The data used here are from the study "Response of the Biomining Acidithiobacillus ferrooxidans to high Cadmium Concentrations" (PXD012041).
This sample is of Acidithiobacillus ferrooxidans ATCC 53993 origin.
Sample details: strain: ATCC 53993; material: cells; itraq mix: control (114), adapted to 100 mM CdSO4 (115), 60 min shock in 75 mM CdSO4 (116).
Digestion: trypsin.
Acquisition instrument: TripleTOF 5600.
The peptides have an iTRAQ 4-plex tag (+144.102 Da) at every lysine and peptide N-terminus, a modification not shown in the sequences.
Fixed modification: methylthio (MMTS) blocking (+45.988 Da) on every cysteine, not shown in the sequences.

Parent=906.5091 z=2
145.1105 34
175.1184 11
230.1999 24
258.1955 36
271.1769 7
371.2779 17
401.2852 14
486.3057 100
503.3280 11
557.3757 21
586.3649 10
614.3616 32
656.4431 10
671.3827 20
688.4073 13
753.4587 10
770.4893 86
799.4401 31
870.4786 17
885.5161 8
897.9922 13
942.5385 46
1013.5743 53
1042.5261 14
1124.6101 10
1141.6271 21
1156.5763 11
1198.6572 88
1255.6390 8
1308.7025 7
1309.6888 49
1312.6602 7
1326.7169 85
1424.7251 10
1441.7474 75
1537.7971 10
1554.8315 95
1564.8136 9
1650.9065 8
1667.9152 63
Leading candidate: ILDQGQAGDNVGVLLR
Posterior probability: 0.99
Chemical formula: C75[13C]3H134N23[15N]O25; Share of listed intensity explained: 91%; Bonds covered: 14 of 15
Explained peaks:
175.1184 → y1
401.2852 → y3
557.3757 → y5
656.4431 → y6
770.4893 → y7
885.5161 → y8
942.5385 → y9
1013.5743 → y10
1141.6271 → y11
1198.6572 → y12
1326.7169 → y13
1441.7474 → y14
1554.8315 → y15
258.1955 → b1
371.2779 → b2
486.3057 → b3
614.3616 → b4
671.3827 → b5
799.4401 → b6
870.4786 → b7
1042.5261 → b9
1156.5763 → b10
1255.6390 → b11
1312.6602 → b12
271.1769 → y2-17
753.4587 → y7-17
1124.6101 → y11-17
1308.7025 → y13-18
1309.6888 → y13-17
1424.7251 → y14-17
1537.7971 → y15-17
230.1999 → a1
586.3649 → a4
897.9922 → parent-17^2+
145.1105 → cleaved tag